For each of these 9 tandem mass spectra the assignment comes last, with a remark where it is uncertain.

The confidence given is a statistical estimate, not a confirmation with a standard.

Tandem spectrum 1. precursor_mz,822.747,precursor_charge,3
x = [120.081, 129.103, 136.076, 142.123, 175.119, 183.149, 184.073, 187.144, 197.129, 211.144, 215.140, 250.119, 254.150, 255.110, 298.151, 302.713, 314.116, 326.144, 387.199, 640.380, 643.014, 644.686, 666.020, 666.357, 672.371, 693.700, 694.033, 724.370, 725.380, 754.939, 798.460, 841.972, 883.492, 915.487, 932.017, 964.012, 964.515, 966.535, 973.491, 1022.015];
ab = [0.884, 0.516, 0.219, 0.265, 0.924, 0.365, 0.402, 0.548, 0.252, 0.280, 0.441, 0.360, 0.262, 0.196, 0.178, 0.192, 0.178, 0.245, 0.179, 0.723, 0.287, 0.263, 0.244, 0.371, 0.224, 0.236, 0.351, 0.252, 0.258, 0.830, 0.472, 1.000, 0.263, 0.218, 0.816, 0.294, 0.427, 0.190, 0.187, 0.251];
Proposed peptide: LTGTS(ph)PM(ox)SSPIRPGYGKPSPLAR
Confidence in the match: 75%
Alternative assignments: LTGT(ph)SPM(ox)SSPIRPGYGKPSPLAR (confidence 10%); anything else (confidence 15%)
The peaks do not settle the modification site.
Peak identities (first sequence): y16++ = 841.97, y1 = 175.12, y14++ = 754.94, y18-CH4SO++ = 932.02, y6 = 640.38, a2 = 187.14, y15++ = 798.46, b2 = 215.14, y18++ isotope = 964.52, internal PI-CO = 183.15, y18++ = 964.01, internal PI = 211.14, y17-CH4SO++ = 883.49, b3-H2O = 254.15, b2-H2O = 197.13, imm(Y) = 136.08, y17++ = 915.49

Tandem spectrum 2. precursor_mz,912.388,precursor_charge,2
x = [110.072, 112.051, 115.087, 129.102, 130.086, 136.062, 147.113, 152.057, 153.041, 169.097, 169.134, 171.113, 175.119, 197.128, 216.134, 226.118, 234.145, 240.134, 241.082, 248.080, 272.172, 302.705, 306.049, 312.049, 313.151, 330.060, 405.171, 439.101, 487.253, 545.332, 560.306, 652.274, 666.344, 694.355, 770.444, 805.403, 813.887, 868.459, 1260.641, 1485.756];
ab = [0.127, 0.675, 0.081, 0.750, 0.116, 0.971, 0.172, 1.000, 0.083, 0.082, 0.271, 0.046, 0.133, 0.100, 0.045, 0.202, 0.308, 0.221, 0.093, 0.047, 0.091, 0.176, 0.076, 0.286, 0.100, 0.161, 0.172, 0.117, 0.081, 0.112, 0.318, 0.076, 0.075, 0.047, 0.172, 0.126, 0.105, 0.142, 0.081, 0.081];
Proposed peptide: KVTDGSDLES(ph)S(ph)PTISK
Confidence in the match: 20%
Alternative assignments: KVTDGS(ph)DLESS(ph)PTISK (confidence 15%); KVTDGS(ph)DLES(ph)SPTISK (confidence 10%); KVT(ph)DGSDLESS(ph)PTISK (confidence 5%); anything else (confidence 50%)
The peaks do not settle the modification site.
Peak identities (first sequence): y1-H2O = 129.10, y2 = 234.15, y1 = 147.11, y1-NH3 = 130.09, y5 = 545.33, y2-H2O = 216.13

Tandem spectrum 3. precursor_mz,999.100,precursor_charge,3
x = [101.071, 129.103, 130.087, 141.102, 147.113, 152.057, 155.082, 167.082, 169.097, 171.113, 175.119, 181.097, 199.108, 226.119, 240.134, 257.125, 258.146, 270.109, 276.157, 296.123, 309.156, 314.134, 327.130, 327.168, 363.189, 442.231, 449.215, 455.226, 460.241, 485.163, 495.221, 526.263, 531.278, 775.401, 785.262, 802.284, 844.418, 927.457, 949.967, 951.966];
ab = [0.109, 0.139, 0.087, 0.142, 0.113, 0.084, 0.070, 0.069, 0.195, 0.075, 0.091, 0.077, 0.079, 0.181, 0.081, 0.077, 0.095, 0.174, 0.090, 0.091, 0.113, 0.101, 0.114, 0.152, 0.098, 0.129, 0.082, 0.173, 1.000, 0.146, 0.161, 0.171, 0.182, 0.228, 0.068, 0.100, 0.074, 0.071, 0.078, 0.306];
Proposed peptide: EGSNDSETPTQQAPAGPGDITS(ph)PFAPSEK
Confidence in the match: 80%
Alternative assignments: anything else (confidence 20%)
Peak identities: y4 = 460.24, y7 = 775.40, internal AP = 169.10, y5 = 531.28, internal PAG = 226.12, internal PGD = 270.11, internal PTQQ = 455.23, internal PTQQA = 526.26, internal PAGPGD = 495.22, internal PTQ = 327.17, b5-H2O = 485.16, internal AP-CO = 141.10, y1-H2O = 129.10, y4-H2O = 442.23, internal GPGD = 327.13, y1 = 147.11, internal PTQ-H2O = 309.16, imm(Q) = 101.07, internal PSE = 314.13, b8-H2O = 802.28, y3 = 363.19, y2-H2O = 258.15, internal PSE-H2O = 296.12, y2 = 276.16, y1-NH3 = 130.09, internal APA = 240.13, internal TP = 199.11, internal QQ = 257.13, internal TP-H2O = 181.10, internal TP-CO = 171.11, y8-H3PO4 = 844.42, internal GP = 155.08

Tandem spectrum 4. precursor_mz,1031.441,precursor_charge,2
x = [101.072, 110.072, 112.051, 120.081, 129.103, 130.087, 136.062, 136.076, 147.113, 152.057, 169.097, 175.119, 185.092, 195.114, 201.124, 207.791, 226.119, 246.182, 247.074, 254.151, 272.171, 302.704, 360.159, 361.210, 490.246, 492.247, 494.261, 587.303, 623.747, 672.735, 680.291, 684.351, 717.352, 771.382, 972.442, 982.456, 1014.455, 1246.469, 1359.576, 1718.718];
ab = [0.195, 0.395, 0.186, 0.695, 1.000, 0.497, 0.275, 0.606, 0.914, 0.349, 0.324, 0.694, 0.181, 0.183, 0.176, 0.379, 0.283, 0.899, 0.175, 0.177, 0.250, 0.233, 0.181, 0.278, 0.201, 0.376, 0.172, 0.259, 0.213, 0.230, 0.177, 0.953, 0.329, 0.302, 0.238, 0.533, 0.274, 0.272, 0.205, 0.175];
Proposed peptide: TSASRVDS(ph)DDDDLIMDVK
Confidence in the match: 80%
Alternative assignments: anything else (confidence 20%)
Peak identities: y1-H2O = 129.10, y1 = 147.11, y2 = 246.18, p-H3PO4++ = 982.46, y1-NH3 = 130.09, y4 = 492.25, b7 = 717.35, y3 = 361.21, b12-H3PO4 = 1246.47, b12++ = 672.74, b12-H3PO4++ = 623.75, b13-H3PO4 = 1359.58, internal IMD = 360.16, b13-H3PO4++ = 680.29, b16-H3PO4 = 1718.72

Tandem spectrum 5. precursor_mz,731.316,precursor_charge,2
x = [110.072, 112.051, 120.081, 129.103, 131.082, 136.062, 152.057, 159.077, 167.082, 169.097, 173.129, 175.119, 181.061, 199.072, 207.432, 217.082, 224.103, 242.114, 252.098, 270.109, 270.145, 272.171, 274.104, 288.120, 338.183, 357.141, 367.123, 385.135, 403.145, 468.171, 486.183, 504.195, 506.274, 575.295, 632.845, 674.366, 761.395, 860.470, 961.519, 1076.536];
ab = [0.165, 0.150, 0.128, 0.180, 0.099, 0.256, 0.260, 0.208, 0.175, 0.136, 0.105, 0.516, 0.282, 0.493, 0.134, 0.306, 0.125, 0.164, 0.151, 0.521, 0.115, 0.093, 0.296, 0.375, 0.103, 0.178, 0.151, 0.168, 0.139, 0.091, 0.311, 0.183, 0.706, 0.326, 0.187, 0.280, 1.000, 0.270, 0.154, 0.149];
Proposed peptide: (ac)-SSADTVSVS(ph)PAYR
Confidence in the match: 99%
Alternative assignments: none
Explained intensity: 69% | Order not fixed by the main ion series: S1-S2, V6-S9, P10-A11
Peak identities: y7-H3PO4 = 761.40, y4 = 506.27, b3-H2O = 270.11, y1 = 175.12, b2-H2O = 199.07, b3 = 288.12, y5-H3PO4 = 575.30, b5-H2O = 486.18, b2 = 217.08, internal SAD = 274.10, y6-H3PO4 = 674.37, y8-H3PO4 = 860.47, internal SA = 159.08, b5 = 504.20, b4-H2O = 385.14, y9-H3PO4 = 961.52, y10-H3PO4 = 1076.54, b4 = 403.15, internal PA = 169.10, y2 = 338.18, internal SA-CO = 131.08

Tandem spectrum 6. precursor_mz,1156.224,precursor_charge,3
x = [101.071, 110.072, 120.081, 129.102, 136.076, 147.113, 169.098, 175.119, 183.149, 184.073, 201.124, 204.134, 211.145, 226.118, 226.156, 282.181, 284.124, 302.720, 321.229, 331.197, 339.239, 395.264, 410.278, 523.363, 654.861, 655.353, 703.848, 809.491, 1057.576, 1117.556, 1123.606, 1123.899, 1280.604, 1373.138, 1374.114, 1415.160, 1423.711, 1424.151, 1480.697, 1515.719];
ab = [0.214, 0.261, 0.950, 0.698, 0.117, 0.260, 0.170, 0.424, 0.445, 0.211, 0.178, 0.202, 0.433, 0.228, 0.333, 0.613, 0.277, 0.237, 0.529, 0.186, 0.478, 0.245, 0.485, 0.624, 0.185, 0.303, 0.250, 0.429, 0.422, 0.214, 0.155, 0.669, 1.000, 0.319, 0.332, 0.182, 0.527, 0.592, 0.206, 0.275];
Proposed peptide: KPIAITGQPVSGSLPRPPTSSGMSSMEQT(ph)MTGR
Confidence in the match: 15%
Alternative assignments: KPIAITGQPVSGSLPRPPTSSGMSS(ph)MEQTMTGR (confidence 15%); KPIAITGQPVSGSLPRPPTSSGMS(ph)SMEQTMTGR (confidence 10%); KPIAITGQPVSGSLPRPPTSSGMSSMEQTMT(ph)GR (confidence 5%); anything else (confidence 55%)
The peaks do not settle the modification site.
Peak identities (first sequence): y25-H3PO4++ = 1280.60, b5 = 523.36, internal PIA = 282.18, b3-H2O = 321.23, b4 = 410.28, b3 = 339.24, b8 = 809.49, y1 = 175.12, b2 = 226.16, y27-H3PO4++ = 1373.14, y30-H3PO4++ = 1515.72, internal PIAI = 395.26, imm(Q) = 101.07

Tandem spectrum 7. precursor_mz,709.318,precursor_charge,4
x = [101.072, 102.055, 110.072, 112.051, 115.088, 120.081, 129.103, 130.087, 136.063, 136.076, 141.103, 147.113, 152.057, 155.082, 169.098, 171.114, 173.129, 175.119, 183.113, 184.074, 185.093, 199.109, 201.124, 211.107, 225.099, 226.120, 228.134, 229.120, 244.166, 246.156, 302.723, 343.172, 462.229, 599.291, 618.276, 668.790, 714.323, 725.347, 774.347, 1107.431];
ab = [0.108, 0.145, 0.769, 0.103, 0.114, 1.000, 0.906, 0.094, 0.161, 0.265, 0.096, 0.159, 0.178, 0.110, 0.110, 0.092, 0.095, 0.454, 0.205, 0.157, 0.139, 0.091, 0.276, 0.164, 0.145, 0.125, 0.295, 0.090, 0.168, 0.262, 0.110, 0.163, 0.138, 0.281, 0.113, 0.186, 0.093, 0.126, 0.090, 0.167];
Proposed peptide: LNS(ph)PGLHSPSSLDITKDDYDHSEAR
Confidence in the match: 40%
Alternative assignments: LNSPGLHS(ph)PSSLDITKDDYDHSEAR (confidence 35%); LNSPGLHSPS(ph)SLDITKDDYDHSEAR (confidence 5%); LNSPGLHSPSS(ph)LDITKDDYDHSEAR (confidence 5%)
The peaks do not settle the modification site.
Peak identities (first sequence): imm(H) = 110.07, y1 = 175.12, b2 = 228.13, y5 = 599.29, imm(Y) = 136.08, y2 = 246.16, y11++ = 668.79, y9 = 1107.43, b2-NH3 = 211.11, imm(E) = 102.06, y4 = 462.23, y10++ = 618.28, y6 = 714.32, y13-NH3++ = 774.35

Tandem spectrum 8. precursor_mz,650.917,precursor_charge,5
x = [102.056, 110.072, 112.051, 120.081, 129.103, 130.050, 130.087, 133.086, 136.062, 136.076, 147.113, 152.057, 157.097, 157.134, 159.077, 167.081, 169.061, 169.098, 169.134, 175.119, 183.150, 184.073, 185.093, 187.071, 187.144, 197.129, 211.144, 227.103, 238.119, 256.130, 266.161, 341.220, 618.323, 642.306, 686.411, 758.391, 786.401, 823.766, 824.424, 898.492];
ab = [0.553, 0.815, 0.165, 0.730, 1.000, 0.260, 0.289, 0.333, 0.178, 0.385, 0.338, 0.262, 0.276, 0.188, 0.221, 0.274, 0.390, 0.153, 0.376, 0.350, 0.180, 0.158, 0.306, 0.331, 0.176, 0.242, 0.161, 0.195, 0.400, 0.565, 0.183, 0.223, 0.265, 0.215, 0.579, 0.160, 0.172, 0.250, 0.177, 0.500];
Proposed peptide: EGEPS(ph)ALPVSSHGGSTKGDTIHKPDPLSLEK
Confidence in the match: 40%
Alternative assignments: EGEPSALPVSS(ph)HGGSTKGDTIHKPDPLSLEK (confidence 5%); EGEPSALPVS(ph)SHGGSTKGDTIHKPDPLSLEK (confidence 5%); anything else (confidence 50%)
The peaks do not settle the modification site.
Peak identities (first sequence): y1-H2O = 129.10, imm(H) = 110.07, y6 = 686.41, a1 = 102.06, y8 = 898.49, b2-H2O = 169.06, y1 = 147.11, b2 = 187.07, y1-NH3 = 130.09, a2 = 159.08

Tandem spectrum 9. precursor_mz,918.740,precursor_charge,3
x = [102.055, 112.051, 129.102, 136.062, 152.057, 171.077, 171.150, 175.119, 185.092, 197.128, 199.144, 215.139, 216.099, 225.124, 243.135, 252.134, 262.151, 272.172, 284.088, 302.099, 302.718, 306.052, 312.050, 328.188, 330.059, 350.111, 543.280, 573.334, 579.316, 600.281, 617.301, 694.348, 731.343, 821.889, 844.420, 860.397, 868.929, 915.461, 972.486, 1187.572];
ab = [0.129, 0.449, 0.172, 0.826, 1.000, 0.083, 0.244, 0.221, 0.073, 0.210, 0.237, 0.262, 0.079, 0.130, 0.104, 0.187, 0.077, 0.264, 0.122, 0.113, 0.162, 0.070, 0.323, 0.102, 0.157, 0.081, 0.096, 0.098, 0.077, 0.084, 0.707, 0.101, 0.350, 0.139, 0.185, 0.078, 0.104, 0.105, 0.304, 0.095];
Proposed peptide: VVEPAT(ph)PSSDAGSSTTSQGALNPGNSSR
Confidence in the match: 30%
Alternative assignments: VVEPATPSSDAGSSTT(ph)SQGALNPGNSSR (confidence 10%); VVEPATPSSDAGSS(ph)TTSQGALNPGNSSR (confidence 10%); VVEPATPSSDAGS(ph)STTSQGALNPGNSSR (confidence 10%); anything else (confidence 40%)
The peaks do not settle the modification site.
Peak identities (first sequence): y6 = 617.30, y7 = 731.34, y10 = 972.49, a2 = 171.15, b2 = 199.14, y1 = 175.12, y8 = 844.42, imm(E) = 102.06, y9 = 915.46, b3 = 328.19, y12 = 1187.57, internal PAT(ph) = 350.11, internal AGS = 216.10, y2 = 262.15, b6-H3PO4 = 579.32

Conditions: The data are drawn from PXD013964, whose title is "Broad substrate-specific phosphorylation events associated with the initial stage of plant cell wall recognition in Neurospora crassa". Species of origin: Neurospora crassa. The proteins underwent trypsin digestion. What were the spectra measured on? Q Exactive.